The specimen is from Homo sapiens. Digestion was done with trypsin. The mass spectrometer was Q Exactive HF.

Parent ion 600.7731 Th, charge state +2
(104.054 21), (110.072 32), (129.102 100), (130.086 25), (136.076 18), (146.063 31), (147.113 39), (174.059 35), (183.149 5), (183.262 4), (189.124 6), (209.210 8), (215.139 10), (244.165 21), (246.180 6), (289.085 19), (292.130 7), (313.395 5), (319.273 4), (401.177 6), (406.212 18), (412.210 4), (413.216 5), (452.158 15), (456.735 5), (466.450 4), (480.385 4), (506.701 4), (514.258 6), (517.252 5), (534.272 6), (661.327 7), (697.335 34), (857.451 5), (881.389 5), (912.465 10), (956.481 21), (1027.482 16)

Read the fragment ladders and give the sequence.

Precursor m/z 600.7731, charge 2+, neutral mass 1199.532 Da.

y fragments, read from the C-terminus, starting with one water and one proton (19.018):
y1 147.113: +128.095 = K
y2 246.180: +99.067 = V
y3 406.212: +160.032 = C(+57.02)
y4 534.272: +128.060 = Q
y5 697.335: +163.063 = Y
y7 912.465: +215.130 = a gap consistent with K + S
y8 1027.482: +115.017 = D
From: last y ion; to: whole peptide (MH+); difference: 173.06 = M with the terminal +42.01

b series, read from the N-terminus, starting from a proton (1.007):
b1 174.059: +173.052 = M with the terminal +42.01
b2 289.085: +115.026 = D

So far the sequence reads (ac)-MD[215.130]YQC(cam)VK, with masses in place of the unread parts.

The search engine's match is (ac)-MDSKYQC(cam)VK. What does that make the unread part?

215.130 Da is SK, whose residues add up to 215.127.
Its calculated mass is 1199.531 Da, and the precursor gives 1199.532.

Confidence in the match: 99%
Assigned peaks: 104.054: imm. M; 129.102: y1-H2O; 130.086: y1-NH3; 136.076: imm. Y; 146.063: a1; 147.113: y1; 174.059: b1; 246.180: y2; 289.085: b2; 292.130: int YQ; 406.212: y3; 413.216: y6²⁺; 452.158: int YQC(cam); 456.735: y7²⁺; 534.272: y4; 697.335: y5; 912.465: y7; 1027.482: y8